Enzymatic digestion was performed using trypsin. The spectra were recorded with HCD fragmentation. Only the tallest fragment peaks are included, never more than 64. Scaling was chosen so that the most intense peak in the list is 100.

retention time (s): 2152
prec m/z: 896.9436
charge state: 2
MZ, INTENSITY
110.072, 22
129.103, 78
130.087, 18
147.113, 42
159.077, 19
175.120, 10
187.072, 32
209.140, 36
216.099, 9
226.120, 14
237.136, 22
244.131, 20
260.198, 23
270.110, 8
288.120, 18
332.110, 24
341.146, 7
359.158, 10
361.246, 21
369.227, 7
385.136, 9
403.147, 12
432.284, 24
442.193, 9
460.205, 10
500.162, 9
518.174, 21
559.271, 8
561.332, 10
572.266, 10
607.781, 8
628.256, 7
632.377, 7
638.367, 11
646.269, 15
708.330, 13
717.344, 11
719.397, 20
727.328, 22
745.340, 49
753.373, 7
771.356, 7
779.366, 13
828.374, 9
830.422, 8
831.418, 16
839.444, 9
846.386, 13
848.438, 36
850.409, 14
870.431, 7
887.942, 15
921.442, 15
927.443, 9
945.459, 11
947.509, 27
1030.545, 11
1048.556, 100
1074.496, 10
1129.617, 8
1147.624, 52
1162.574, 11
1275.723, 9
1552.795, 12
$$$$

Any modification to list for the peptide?
No modifications to list.

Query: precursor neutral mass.
1791.873 Da, the result of (m/z minus 1.00728) times 2.

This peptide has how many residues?
17 residues long.

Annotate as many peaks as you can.
y1 147.113 | y2 260.198 | y3 361.246 | y4 432.284 | y5 561.332 | y7 719.397 | y8 848.438 | y9 947.509 | y10 1048.556 | y11 1147.624 | y12 1275.723 | y12(2+) 638.367 | b2 187.072 | b3 288.120 | b4 403.147 | b5 518.174 | b6 646.269 | b7 745.340 | b8 846.386 | b9 945.459 | b10 1074.496 | y1-H2O 129.103 | y1-NH3 130.087 | y8-H2O 830.422 | y8-NH3 831.418 | y10-H2O 1030.545 | y11-H2O 1129.617 | b3-H2O 270.110 | b4-H2O 385.136 | b5-H2O 500.162 | b6-H2O 628.256 | b7-H2O 727.328 | b8-H2O 828.374 | b9-H2O 927.443 | b11-H2O(2+) 572.266 | b12-H2O(2+) 607.781 | a2 159.077 | a7 717.344 | precursor-H2O(2+) 887.942 | internal DK 244.131 | internal TDD 332.110 | internal DDK 359.158 | internal TDDK 460.205

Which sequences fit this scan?
DATDDKVTVESAEATLK (confidence 0.99)

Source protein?
Isocitrate dehydrogenase [NADP] (CAMPLR22A2D_LOCUS3635, A0A9R1EVV6), residues 114 to 130; number of other genes with the same peptide: 1.